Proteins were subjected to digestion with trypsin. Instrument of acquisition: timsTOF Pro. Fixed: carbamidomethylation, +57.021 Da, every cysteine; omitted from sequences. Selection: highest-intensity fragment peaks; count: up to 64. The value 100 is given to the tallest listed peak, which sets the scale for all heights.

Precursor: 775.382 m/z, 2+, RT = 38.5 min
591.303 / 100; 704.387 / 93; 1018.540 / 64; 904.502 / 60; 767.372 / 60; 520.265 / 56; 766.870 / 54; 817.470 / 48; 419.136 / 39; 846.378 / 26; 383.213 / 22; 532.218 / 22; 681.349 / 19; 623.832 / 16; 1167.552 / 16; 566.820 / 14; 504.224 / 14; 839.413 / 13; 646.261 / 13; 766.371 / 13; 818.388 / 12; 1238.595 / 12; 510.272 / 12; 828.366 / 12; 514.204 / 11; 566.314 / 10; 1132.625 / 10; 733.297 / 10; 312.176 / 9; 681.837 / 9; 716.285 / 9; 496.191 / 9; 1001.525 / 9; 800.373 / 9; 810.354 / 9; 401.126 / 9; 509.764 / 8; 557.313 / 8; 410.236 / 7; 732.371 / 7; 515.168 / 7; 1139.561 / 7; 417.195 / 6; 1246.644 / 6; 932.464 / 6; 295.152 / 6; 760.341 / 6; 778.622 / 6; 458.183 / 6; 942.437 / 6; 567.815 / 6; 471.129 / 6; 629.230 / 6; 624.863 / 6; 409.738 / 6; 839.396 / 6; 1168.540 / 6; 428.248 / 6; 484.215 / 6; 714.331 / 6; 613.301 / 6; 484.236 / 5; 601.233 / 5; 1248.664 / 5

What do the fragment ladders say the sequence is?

A precursor at m/z 775.382 with charge 2+ means a neutral mass of 1548.749 Da.

y ions read from the C-terminal end; the starting point is water plus a proton (19.018):
y2 312.176: +293.158 = a gap that could be H + R
y3 383.213: +71.037 = A
y4 520.265: +137.052 = H
y5 591.303: +71.038 = A
y6 704.387: +113.084 = L/I
y7 817.470: +113.083 = L/I
y8 904.502: +87.032 = S
y9 1018.540: +114.038 = N
y11 1246.644: +228.104 = a gap that could be D + L/I, or E + V, or M + P, or N + N
Difference between MH+ and the last y ion: 303.11 = an unresolved gap

b ladder (N-terminus first), start = proton (1.007):
b ion 419.136: +418.129 = an unresolved gap
b ion 532.218: +113.082 = L/I
b ion 646.261: +114.043 = N
b ion 733.297: +87.036 = S
b ion 846.378: +113.081 = L/I
b ion 1167.552: +321.174 = an unresolved gap
b ion 1238.595: +71.043 = A
Last b ion to whole peptide (MH+, less water): 293.15 = a gap that could be H + R

Between the cleavages of b 419.136 and y 1246.644, by the precursor mass: 115.02 = D

What the steps support is (303.11 Da)DLNSLLAHA(293.158 Da); they leave the rest open. L = Leu or Ile.

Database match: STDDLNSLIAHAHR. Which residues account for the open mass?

303.11: STD, 303.107 by calculation
293.158: HR, 293.160 by calculation
Peptide mass: 1548.764 Da (calculated).

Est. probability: 0.99
Fragment assignments: 591.30 -> y5; 704.39 -> y6; 1018.54 -> y9; 904.50 -> y8; 767.37 -> precursor-NH3^2+i; 520.27 -> y4; 766.87 -> precursor-NH3^2; 817.47 -> y7; 419.14 -> b4; 846.38 -> b8; 383.21 -> y3; 532.22 -> b5; 681.35 -> y12^2; 623.83 -> y11^2; 1167.55 -> b11; 566.82 -> y10^2+i; 504.22 -> a5; 646.26 -> b6; 766.37 -> precursor-H2O^2; 1238.60 -> b12; 828.37 -> b8-H2O; 514.20 -> b5-H2O; 566.31 -> y10^2; 733.30 -> b7; 312.18 -> y2; 1001.53 -> y9-NH3; 401.13 -> b4-H2O; 557.31 -> y10-H2O^2; 1139.56 -> a11; 417.20 -> internal AHAH; 1246.64 -> y11; 295.15 -> y2-NH3; 458.18 -> internal DDLN; 942.44 -> b9-NH3; 629.23 -> b6-NH3; 428.25 -> internal LNSL